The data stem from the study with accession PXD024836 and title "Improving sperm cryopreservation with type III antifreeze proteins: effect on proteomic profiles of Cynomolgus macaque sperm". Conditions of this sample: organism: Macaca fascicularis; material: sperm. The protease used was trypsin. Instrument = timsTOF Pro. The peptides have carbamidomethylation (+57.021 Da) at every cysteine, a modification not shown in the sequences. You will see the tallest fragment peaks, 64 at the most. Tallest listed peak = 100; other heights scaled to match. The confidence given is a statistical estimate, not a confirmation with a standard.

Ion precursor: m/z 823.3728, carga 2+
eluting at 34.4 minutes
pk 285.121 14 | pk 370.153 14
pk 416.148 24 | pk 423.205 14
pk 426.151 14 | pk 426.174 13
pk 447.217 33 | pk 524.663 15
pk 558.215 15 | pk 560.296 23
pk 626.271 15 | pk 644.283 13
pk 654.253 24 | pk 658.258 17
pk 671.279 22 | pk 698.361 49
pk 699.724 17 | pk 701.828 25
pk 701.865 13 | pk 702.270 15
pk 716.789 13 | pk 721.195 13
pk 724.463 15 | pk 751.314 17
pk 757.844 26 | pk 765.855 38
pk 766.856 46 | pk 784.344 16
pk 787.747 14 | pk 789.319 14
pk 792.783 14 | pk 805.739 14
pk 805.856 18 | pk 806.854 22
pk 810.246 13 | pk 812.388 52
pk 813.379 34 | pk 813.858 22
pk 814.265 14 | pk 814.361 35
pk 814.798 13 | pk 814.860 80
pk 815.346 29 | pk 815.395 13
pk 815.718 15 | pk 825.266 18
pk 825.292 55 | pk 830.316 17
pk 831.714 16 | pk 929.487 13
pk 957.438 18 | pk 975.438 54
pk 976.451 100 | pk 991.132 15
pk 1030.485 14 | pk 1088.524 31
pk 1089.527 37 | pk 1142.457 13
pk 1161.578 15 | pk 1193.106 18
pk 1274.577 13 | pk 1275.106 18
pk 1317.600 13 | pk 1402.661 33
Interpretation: DQGADAIYDHINEGK (prob. 0.99)
Modifications: none; Theoretical neutral mass: 1644.7380 Da; Mass error: -4.2 ppm; Matched intensity: 32%; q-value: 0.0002; Peptide ends: one end was not made by the enzyme; Residues whose order the peaks leave open: G3-A4, D5-A6, D9-H10, N12-K15
Fragment annotation:
* 814.860 = parent-NH3(2+)
* 975.438 = y8
* 812.388 = y7
* 765.855 = y14(2+)
* 1089.527 = y9 M+1
* 814.361 = parent-H2O(2+)
* 447.217 = y4
* 1402.661 = y13
* 1088.524 = y9
* 701.828 = y13(2+)
* 560.296 = y5
* 957.438 = y8-H2O
* 558.215 = b6
* 1274.577 = y11